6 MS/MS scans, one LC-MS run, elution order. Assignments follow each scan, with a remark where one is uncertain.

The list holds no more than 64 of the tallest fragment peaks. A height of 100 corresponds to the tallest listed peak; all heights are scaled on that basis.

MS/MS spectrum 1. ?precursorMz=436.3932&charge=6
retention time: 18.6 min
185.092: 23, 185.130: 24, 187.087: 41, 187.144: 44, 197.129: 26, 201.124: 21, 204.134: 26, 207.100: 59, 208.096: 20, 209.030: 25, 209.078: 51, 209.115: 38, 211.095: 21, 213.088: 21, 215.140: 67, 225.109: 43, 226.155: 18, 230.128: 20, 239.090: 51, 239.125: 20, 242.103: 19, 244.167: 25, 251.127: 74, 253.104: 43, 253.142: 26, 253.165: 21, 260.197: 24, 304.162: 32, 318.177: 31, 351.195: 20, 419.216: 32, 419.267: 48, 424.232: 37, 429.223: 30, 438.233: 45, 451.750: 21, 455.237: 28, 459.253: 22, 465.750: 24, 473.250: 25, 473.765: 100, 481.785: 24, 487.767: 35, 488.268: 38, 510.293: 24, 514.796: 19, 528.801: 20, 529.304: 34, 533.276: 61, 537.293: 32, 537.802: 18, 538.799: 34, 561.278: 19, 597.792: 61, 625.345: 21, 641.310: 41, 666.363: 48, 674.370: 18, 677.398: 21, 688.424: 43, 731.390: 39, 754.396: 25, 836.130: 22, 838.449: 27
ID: TWSRRSTVVPDM[Oxidation]IGHTFAVHNGK via the M+1 peak 70%; else something unlisted 30%
Peak annotations: 204.134 -> y2+ | 318.177 -> y3+ | 455.237 -> y4+ | 625.345 -> y6+ | 209.115 -> y6+++ | 438.233 -> b7++ | 487.767 -> b8++ | 537.293 -> b9++ | 429.223 -> b11+++ | 488.268 -> b8++ isotope

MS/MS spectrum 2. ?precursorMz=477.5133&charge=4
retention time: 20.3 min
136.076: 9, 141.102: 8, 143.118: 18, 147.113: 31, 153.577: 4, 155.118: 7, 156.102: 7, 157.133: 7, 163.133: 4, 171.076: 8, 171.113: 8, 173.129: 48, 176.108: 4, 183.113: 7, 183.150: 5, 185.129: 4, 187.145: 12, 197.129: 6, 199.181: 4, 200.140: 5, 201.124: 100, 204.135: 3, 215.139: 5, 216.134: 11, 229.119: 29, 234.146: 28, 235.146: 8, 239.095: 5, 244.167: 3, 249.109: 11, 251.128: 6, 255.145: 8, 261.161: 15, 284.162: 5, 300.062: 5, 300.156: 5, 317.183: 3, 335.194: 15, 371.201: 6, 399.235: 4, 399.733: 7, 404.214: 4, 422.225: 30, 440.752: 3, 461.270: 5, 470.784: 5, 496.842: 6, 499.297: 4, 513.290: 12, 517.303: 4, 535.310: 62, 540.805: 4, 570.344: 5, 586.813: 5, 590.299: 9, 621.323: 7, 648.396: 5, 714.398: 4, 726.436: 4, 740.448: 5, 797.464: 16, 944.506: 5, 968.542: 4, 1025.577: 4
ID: DIAKVRN[Deamidated]GIGM[Oxidation]SILSTSK 75%; else something unlisted 25%
Peak annotations: 147.113 -> y1+ | 234.146 -> y2+ | 335.194 -> y3+ | 422.225 -> y4+ | 535.310 -> y5+ | 648.396 -> y6+ | 229.119 -> b2+ | 300.156 -> b3+ | 399.733 -> b7++ | 1025.577 -> b10+ | 513.290 -> b10++ | 586.813 -> b11++ | 216.134 -> y2-H2O+ | 317.183 -> y3-H2O+ | 404.214 -> y4-H2O+ | 517.303 -> y5-H2O+ | 621.323 -> b12-H2O++ | 201.124 -> a2+ | 143.118 -> internal-GI-CO | 157.133 -> internal-IA-CO | 171.113 -> internal-GI | 185.129 -> internal-IA | 200.140 -> internal-AK | 499.297 -> internal-KVRN[Deamidated]

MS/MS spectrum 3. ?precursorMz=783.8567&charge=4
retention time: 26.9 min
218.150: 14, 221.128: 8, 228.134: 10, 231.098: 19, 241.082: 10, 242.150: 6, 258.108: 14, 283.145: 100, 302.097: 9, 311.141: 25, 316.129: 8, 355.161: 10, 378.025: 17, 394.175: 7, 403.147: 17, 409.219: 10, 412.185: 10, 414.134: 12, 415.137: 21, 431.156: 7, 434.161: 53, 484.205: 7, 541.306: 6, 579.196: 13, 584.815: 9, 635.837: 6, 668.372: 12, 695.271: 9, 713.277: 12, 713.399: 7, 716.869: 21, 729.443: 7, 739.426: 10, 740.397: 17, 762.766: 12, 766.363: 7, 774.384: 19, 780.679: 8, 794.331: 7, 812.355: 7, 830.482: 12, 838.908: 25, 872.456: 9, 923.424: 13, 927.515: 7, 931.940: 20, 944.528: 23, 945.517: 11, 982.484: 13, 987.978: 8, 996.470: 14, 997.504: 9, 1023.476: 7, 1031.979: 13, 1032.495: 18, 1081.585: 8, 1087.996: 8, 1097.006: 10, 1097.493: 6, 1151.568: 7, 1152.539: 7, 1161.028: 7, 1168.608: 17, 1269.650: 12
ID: YFTEGDVQEAEWEDYTSHNTQRLNAK via the M+1 peak 85%; else YFTEGDVQ[Deamidated]EAEWEDYTSHNTQRLNAK 15%
Chemical formula: C136H195N37O49
Explained intensity: 59%
From protein: UDP-glucose 4-epimerase (capD, A0A0K2GG11)
Order taken from the database: Y1-F2, E4-D6, Q8-E9, Q21-N24, A25-K26
Peak annotations (best match): 218.150 -> y2+ | 729.443 -> y6+ | 830.482 -> y7+ | 944.528 -> y8+ | 1081.585 -> y9+ | 541.306 -> y9++ | 1168.608 -> y10+ | 584.815 -> y10++ | 1269.650 -> y11+ | 716.869 -> y12++ | 774.384 -> y13++ | 838.908 -> y14++ | 931.940 -> y15++ | 996.470 -> y16++ | 1031.979 -> y17++ | 311.141 -> b2+ | 412.185 -> b3+ | 713.277 -> b6+ | 812.355 -> b7+ | 927.515 -> y8-NH3+ | 923.424 -> y15-NH3++ | 1023.476 -> y17-NH3++ | 1087.996 -> y18-NH3++ | 394.175 -> b3-H2O+ | 695.271 -> b6-H2O+ | 794.331 -> b7-H2O+ | 283.145 -> a2+ | 228.134 -> internal-VQ | 231.098 -> internal-TE | 258.108 -> internal-QE | 302.097 -> internal-EGD | 316.129 -> internal-EW | 403.147 -> internal-TEGD | 431.156 -> internal-WED

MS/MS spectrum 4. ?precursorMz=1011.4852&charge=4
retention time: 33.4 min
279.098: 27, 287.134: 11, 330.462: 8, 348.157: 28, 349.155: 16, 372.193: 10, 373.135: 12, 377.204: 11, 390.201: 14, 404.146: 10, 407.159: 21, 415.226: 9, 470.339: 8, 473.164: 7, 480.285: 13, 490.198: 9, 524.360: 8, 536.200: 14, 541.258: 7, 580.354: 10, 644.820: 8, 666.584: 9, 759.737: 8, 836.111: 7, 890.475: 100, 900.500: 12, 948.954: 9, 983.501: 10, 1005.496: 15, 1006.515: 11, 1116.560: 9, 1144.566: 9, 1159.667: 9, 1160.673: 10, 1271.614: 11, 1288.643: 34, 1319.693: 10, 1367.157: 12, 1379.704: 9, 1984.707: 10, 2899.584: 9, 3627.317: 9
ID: YDQEYTNANIVEQGMGRLM[Oxidation]KPNANPWDPNAQGYLK via the M+1 peak 30%; else YDQEYTNANIVEQGM[Oxidation]GRLMKPNANPWDPNAQGYLK via the M+1 peak 25%; else something unlisted 45%
Peak annotations (best match): 480.285 -> y4+ | 890.475 -> y8+ | 1005.496 -> y9+ | 1288.643 -> y11+ | 644.820 -> y11++ | 279.098 -> b2+ | 407.159 -> b3+ | 536.200 -> b4+ | 1271.614 -> y11-NH3+ | 287.134 -> internal-TNA | 373.135 -> internal-DQE

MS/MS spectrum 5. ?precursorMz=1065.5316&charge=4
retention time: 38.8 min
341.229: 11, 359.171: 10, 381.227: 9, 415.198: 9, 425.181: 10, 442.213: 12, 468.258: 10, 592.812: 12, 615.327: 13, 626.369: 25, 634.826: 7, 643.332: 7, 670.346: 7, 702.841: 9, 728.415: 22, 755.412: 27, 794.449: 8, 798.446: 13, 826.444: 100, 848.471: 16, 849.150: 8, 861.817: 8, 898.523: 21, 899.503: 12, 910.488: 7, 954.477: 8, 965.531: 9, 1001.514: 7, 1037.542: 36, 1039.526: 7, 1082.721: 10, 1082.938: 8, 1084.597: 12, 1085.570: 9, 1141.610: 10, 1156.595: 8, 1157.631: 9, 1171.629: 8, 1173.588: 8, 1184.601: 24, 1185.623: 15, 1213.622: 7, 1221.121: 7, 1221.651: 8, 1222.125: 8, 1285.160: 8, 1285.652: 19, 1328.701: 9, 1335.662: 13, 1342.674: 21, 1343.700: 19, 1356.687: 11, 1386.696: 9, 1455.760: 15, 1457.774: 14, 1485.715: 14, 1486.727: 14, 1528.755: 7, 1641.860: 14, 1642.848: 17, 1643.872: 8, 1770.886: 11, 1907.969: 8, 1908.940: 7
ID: ALRLGDEAPNFTAETTEGTINFHEWLGNSWGILFSHPK via the M+3 peak 70%; else ALRLGDEAPNFTAETTEGTINFHEWLGN[Deamidated]SWGILFSHPK via the M+2 peak 15%; else ALRLGDEAPNFTAETTEGTIN[Deamidated]FHEWLGNSWGILFSHPK via the M+2 peak 10%
From protein: Peroxiredoxin (bcp3, A0A0K2GCR5)
Peak annotations (best match): 381.227 -> y3+ | 468.258 -> y4+ | 615.327 -> y5+ | 728.415 -> y6+ | 898.523 -> y8+ | 1084.597 -> y9+ | 1171.629 -> y10+ | 1342.674 -> y12+ | 1455.760 -> y13+ | 1641.860 -> y14+ | 1770.886 -> y15+ | 1907.969 -> y16+ | 954.477 -> y16++ | 1285.160 -> y22++ | 1335.662 -> y23++ | 341.229 -> b3+ | 626.369 -> b6+ | 755.412 -> b7+ | 826.444 -> b8+ | 1037.542 -> b10+ | 1184.601 -> b11+ | 592.812 -> b11++ | 1285.652 -> b12+ | 643.332 -> b12++ | 1356.687 -> b13+ | 1485.715 -> b14+ | 634.826 -> b12-NH3++ | 670.346 -> b13-NH3++ | 798.446 -> a8+ | 1328.701 -> a13+ | 359.171 -> internal-PNF | 1486.727 -> b14+ isotope

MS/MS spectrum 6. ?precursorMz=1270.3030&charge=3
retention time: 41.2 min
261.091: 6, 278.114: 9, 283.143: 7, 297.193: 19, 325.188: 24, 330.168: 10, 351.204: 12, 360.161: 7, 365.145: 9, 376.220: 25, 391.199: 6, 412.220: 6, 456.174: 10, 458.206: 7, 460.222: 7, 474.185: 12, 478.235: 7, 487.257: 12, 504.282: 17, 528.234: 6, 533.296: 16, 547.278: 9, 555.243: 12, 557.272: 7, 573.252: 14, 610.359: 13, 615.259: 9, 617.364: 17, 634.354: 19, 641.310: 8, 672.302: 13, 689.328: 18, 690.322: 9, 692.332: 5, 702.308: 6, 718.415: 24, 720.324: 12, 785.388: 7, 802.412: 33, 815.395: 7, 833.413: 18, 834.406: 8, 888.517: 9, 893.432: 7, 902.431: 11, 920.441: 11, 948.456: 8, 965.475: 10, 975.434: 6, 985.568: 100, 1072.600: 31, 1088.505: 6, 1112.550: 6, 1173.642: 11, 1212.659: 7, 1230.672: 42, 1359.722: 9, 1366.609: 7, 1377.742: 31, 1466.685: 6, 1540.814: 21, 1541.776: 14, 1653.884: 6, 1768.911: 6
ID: AGDTEVFLSWMEVPGAVSYNLYFGTSPGLTLQGATK via the M+2 peak 90%; else AGDTEVFLSWMEVPGAVSYN[Deamidated]LYFGTSPGLTLQGATK via the M+1 peak 10%
Chemical formula: C174H260N40O54S
Explained intensity: 68%
From protein: Putative NHL repeat protein (NITMOv2_1342, A0A0K2G9Z7)
Order taken from the database: A1-E5, W10-E12, V13-N20, G28-L29, G33-K36
Peak annotations (best match): 376.220 -> y4+ | 504.282 -> y5+ | 617.364 -> y6+ | 718.415 -> y7+ | 888.517 -> y9+ | 985.568 -> y10+ | 1072.600 -> y11+ | 1173.642 -> y12+ | 1230.672 -> y13+ | 1377.742 -> y14+ | 1540.814 -> y15+ | 1653.884 -> y16+ | 474.185 -> b5+ | 573.252 -> b6+ | 720.324 -> b7+ | 833.413 -> b8+ | 920.441 -> b9+ | 1366.609 -> b12+ | 487.257 -> y5-NH3+ | 1212.659 -> y13-H2O+ | 1359.722 -> y14-H2O+ | 456.174 -> b5-H2O+ | 555.243 -> b6-H2O+ | 702.308 -> b7-H2O+ | 815.395 -> b8-H2O+ | 902.431 -> b9-H2O+ | 1088.505 -> b10-H2O+ | 692.332 -> a7+ | 261.091 -> internal-ME | 278.114 -> internal-YN | 325.188 -> internal-VPGA | 330.168 -> internal-TEV | 360.161 -> internal-MEV | 365.145 -> internal-SYN | 391.199 -> internal-YNL | 412.220 -> internal-PGAVS | 478.235 -> internal-SYNL | 610.359 -> internal-PGLTLQ

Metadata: The analysed material came from Nitrospira moscoviensis. Recorded for this sample: strain: M-1; genome: NZ_CP011801.1; material: cells; medium: NOB mineral salts medium with nitrite; setting: membrane bioreactor, steady state; extract: membrane protein fraction (DDM solubilised). Peptides were generated by digestion with trypsin. MS instrument: Q Exactive.